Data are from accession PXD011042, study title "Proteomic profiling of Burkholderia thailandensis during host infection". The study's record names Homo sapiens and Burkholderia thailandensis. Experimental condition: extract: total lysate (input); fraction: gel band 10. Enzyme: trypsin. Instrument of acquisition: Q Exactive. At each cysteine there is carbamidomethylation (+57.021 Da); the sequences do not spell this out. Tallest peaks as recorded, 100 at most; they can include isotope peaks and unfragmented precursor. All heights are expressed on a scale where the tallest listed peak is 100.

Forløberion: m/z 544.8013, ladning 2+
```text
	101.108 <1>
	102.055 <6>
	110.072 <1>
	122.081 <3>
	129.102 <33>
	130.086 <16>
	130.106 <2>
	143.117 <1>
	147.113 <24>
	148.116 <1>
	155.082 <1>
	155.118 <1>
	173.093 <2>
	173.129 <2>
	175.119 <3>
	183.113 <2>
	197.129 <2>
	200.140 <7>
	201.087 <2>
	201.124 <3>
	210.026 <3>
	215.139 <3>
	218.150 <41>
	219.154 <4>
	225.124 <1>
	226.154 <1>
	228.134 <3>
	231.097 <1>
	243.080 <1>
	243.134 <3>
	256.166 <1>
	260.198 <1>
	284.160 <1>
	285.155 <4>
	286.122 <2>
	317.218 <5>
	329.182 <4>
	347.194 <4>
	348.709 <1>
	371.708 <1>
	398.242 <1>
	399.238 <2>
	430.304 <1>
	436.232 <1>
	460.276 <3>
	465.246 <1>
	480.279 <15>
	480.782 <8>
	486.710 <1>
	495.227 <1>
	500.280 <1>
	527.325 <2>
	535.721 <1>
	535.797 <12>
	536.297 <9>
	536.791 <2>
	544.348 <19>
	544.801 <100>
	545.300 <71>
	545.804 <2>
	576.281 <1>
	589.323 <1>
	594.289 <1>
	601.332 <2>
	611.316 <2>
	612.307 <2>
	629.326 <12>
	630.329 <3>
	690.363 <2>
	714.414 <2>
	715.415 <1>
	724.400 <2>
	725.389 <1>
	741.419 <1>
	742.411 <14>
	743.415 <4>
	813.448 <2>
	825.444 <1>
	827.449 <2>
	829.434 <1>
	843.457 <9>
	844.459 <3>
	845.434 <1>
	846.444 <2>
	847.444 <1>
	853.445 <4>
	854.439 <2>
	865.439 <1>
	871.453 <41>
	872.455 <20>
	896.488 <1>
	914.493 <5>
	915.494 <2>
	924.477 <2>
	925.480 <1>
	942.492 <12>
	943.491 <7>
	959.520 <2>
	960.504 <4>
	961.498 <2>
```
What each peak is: 101.108 immonium K, 102.055 a1, 129.102 y1-H2O, 130.086 y1-NH3, 130.106 y1-H2O isotope, 147.113 y1, 148.116 y1 isotope, 173.093 int EA-CO, 200.140 y2-H2O, 201.087 int EA, 201.124 y2-NH3, 215.139 a2, 218.150 y2, 219.154 y2 isotope, 225.124 b2-H2O, 231.097 int TE, 243.134 b2, 329.182 y3-H2O, 347.194 y3, 371.708 b6++, 399.238 b3, 436.232 b7++, 460.276 y4, 480.279 y8++, 480.782 y8++ isotope, 500.280 b4, 535.797 prec-H2O++, 536.297 prec-H2O++ isotope, 544.801 prec++, 545.300 prec++ isotope, 545.804 prec++ 2nd isotope, 589.323 y5, 601.332 a5, 611.316 b5-H2O, 612.307 b5-NH3, 629.326 b5, 630.329 b5 isotope, 690.363 y6, 714.414 a6, 715.415 a6 isotope, 724.400 b6-H2O, 725.389 b6-NH3, 742.411 b6, 743.415 b6 isotope, 829.434 y7-NH3, 843.457 a7, 844.459 a7 isotope, 853.445 b7-H2O, 871.453 b7, 872.455 b7 isotope, 914.493 a8, 915.494 a8 isotope, 924.477 b8-H2O, 925.480 b8-H2O isotope, 942.492 b8, 943.491 b8 isotope
Rank 1: EIRTEIEAK
Probability correct: 0.99
Mods: none; Chemical formula: C46H81N13O17; Error: +0.7 ppm; Explained intensity: 86%; Backbone bonds with an ion: 8 of 8; Precursor neutral mass: 1087.588 Da; Order not fixed by the main ion series: none